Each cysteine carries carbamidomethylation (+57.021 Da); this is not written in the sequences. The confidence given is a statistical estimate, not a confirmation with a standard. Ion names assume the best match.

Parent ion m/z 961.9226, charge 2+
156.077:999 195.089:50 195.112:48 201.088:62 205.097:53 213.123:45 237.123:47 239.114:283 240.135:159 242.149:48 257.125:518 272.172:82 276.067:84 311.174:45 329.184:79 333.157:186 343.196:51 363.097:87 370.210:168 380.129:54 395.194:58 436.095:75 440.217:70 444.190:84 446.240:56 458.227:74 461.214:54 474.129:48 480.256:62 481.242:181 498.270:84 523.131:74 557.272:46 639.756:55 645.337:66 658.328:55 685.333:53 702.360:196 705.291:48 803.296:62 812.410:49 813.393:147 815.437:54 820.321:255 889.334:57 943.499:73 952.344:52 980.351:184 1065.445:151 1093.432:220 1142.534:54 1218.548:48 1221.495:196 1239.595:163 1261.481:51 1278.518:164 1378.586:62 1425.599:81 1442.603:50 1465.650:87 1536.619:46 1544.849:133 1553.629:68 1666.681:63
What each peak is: y1+ +H at 156.077 | y2+ +T at 257.125 | y3+ +L at 370.210 | y4+ +Q at 498.270 | y5+ +F at 645.337 | y6+ +G at 702.360 | y8+ +LQ at 943.499 | y10+ +DC at 1218.548 | y11+ +C at 1378.586 | b3+ +KEA at 329.184 | b4+ +E at 458.227 | b6+ +SC at 705.291 | b7+ +D at 820.321 | b8+ +C at 980.351 | b9+ +L at 1093.432 | b10+ +Q at 1221.495 | b11+ +G at 1278.518 | b11++ at 639.756 | b12+ +F at 1425.599 | b13+ +Q at 1553.629 | y2-H2O+ at 239.114 | y4-H2O+ at 480.256 | y4-NH3+ at 481.242 | y6-NH3+ at 685.333 | y7-H2O+ at 812.410 | y7-NH3+ at 813.393 | b2-H2O+ at 240.135 | b3-H2O+ at 311.174 | b4-H2O+ at 440.217 | b7-NH3+ at 803.296 | b11-NH3+ at 1261.481 | b13-NH3+ at 1536.619 | a9+ at 1065.445 | int. EA at 201.088 | int. GF at 205.097 | int. LQ at 242.149 | int. CD at 276.067 | int. QGF at 333.157 | int. QLT at 343.196 | int. SCD at 363.097 | int. CDC at 436.095 | int. LQGF at 446.240 | int. QGFQ at 461.214 | int. SCDC at 523.131
Candidate peptides: {"KEAESCDCLQGFQLTH": "low", "KEAESCDCIQGFQLTH": "low"}
The I/L forms fit the peaks equally well.
Neutral mass: 1921.831 Da

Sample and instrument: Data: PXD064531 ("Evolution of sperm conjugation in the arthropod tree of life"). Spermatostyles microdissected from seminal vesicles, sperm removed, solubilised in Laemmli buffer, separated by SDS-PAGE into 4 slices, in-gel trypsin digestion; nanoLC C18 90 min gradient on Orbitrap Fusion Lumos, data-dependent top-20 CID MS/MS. Recorded for this sample: organism: Cuerna striata; material: spermatostyles (pooled from several males); extract: SDS-PAGE gel slice, in-gel tryptic digest; fraction: gel slice 2. Enzyme: trypsin. MS used: Orbitrap Fusion Lumos.